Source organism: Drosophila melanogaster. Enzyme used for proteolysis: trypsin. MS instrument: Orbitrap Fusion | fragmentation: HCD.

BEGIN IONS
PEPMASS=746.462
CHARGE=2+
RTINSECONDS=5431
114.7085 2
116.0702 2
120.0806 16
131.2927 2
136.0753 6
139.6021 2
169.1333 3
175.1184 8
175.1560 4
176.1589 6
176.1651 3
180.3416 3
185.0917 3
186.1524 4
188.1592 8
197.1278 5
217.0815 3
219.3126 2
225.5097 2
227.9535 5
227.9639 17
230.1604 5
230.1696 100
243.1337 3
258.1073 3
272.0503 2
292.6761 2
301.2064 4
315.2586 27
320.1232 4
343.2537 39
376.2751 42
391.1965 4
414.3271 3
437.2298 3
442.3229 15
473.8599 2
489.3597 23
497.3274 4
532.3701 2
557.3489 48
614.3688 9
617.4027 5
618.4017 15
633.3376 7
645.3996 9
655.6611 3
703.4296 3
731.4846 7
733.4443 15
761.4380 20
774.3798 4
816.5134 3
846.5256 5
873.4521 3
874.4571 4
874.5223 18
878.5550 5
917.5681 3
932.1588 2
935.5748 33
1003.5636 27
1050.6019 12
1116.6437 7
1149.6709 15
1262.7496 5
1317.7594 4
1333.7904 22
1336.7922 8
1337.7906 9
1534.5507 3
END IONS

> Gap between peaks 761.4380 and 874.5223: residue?
Spacing 113.0843 -> leucine or isoleucine (L/I), residue mass 113.0841.

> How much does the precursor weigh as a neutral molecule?
1490.909 Da. Working: subtract the proton mass 1.00728 from the m/z, then multiply by 2.

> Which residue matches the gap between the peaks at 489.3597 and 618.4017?
Observed 129.0420, residue mass 129.0426, matched to glutamate (E).

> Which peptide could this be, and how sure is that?
1. (tmt)-LVDGFLELK(tmt) (99%)

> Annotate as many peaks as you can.
y1 = 376.2751, y2 = 489.3597, y3 = 618.4017, y4 = 731.4846, y5 = 878.5550, y6 = 935.5748, y7 = 1050.6019, y8 = 1149.6709, b1 = 343.2537, b2 = 442.3229, b3 = 557.3489, b4 = 614.3688, b5 = 761.4380, b6 = 874.5223, b7 = 1003.5636, b8 = 1116.6437, y6-18 = 917.5681, a1 = 315.2586, a2 = 414.3271, a5 = 733.4443, a6 = 846.5256, int LE = 243.1337, int DGF = 320.1232, imm(F) = 120.0806, tag ion = 230.1696